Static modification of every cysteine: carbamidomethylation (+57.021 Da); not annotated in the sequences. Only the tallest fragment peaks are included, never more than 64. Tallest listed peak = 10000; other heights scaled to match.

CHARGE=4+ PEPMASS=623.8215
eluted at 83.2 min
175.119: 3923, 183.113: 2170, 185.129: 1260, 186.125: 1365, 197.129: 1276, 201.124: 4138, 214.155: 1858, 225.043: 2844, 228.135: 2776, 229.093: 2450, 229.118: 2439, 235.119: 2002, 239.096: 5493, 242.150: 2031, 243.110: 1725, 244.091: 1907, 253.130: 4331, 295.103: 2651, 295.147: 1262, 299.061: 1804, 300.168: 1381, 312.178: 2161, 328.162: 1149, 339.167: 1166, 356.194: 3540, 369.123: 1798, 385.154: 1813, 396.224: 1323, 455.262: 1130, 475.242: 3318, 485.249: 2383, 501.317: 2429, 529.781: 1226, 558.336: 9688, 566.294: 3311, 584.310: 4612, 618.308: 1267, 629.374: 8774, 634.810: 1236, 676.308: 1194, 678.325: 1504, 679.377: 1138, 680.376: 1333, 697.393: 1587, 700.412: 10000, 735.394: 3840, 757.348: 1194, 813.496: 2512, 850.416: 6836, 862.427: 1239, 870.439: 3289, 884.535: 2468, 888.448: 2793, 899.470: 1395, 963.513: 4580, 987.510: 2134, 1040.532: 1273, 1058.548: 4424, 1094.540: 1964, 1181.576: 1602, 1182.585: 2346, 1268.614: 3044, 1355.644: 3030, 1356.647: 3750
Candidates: {"EVINQILGGNVSSSMIDLFYHR": 0.99}
Modifications: none; Theoretical neutral mass: 2491.2529 Da; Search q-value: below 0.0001; Residues the ladder does not order: E1-V2, I3-Q5, L7-V11, L18-F19
Peak annotations: 175.119: y1 | 201.124: a2 | 228.135: LGG internal | 229.093: GGN internal | 229.118: b2 | 295.147: y2-NH3 | 312.178: y2 | 328.162: GGNV internal | 356.194: INQ internal | 455.262: VINQ internal | 475.242: y3 | 566.294: b5-H2O | 584.310: b5 | 634.810: y10^2 | 678.325: y11^2 | 679.377: b6-H2O | 697.393: b6 | 735.394: y5 | 850.416: y6 | 963.513: y7 | 1094.540: y8 | 1181.576: y9 | 1268.614: y10 | 1355.644: y11 | 1356.647: y11 iso1

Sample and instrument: The proteins had been digested by trypsin. Fragmentation: HCD.